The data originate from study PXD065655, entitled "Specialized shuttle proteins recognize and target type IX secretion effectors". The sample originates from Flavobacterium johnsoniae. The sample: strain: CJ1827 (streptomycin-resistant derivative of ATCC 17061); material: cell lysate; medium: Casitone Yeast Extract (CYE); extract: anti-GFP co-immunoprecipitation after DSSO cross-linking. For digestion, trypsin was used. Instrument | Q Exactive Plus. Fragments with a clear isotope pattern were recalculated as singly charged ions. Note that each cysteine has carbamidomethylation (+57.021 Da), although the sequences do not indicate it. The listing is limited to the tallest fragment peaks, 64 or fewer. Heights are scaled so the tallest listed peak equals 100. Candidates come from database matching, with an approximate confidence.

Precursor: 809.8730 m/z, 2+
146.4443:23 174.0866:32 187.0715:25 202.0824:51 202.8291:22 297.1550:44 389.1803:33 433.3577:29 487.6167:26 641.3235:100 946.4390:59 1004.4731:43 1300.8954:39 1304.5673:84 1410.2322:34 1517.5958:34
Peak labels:
- a2, 174.09
- b2, 202.08
- b3-H2O, 297.16
- y5, 641.32
- y8, 1004.47
- y11, 1304.57
Likeliest peptide: NSIDNASEFPAYYK
Conf.: 90%
Mods: none; Elemental formula: C73H103N17O25; Error: +0.2 ppm; Intensity explained: 52%; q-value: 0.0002; Source protein: SprC (sprC, A1E5U3); Protein positions: 131-144